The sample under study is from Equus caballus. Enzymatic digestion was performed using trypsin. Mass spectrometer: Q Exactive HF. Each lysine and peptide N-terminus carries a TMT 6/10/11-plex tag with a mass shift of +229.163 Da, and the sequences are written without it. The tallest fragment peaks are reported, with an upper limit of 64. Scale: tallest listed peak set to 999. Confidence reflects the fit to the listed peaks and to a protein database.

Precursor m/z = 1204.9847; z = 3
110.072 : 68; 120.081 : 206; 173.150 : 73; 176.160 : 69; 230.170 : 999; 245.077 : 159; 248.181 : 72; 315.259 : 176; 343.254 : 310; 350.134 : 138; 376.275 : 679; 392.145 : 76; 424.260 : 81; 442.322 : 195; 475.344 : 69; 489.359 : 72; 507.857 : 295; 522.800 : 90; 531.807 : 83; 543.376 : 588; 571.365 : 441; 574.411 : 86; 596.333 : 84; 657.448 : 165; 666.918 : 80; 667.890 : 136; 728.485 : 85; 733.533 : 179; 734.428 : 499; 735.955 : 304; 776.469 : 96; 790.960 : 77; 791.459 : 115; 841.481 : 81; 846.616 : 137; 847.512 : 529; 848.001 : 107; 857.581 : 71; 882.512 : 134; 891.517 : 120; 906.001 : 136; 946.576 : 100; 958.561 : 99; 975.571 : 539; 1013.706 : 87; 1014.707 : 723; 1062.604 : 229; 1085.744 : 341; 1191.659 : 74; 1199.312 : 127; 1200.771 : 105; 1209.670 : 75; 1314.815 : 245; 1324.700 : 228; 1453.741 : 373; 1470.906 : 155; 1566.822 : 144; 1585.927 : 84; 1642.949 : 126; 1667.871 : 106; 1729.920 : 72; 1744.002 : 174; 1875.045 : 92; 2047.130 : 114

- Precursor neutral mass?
  Result 3611.932 Da; calc: (m/z − 1.00728) × 3.

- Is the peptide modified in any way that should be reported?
  No modification to report.

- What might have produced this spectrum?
  IVEYLQSFDEITAMTGDGVNDAPALKK
Confidence: 99%

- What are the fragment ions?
  376.28 -> y1; 733.53 -> y2; 846.62 -> y3; 1014.71 -> y5; 507.86 -> y5(2+); 1085.74 -> y6; 543.38 -> y6(2+); 1200.77 -> y7; 1314.82 -> y8; 1470.91 -> y10; 735.96 -> y10(2+); 1585.93 -> y11; 1642.95 -> y12; 1744.00 -> y13; 1875.05 -> y14; 2047.13 -> y16; 343.25 -> b1; 442.32 -> b2; 571.37 -> b3; 734.43 -> b4; 847.51 -> b5; 975.57 -> b6; 1062.60 -> b7; 1209.67 -> b8; 1324.70 -> b9; 1453.74 -> b10; 1566.82 -> b11; 1667.87 -> b12; 1191.66 -> b8-H2O; 315.26 -> a1; 1199.31 -> parent-NH3(3+); 245.08 -> DE internal; 350.13 -> SFD internal; 392.15 -> FDE internal; 120.08 -> imm(F); 230.17 -> tag ion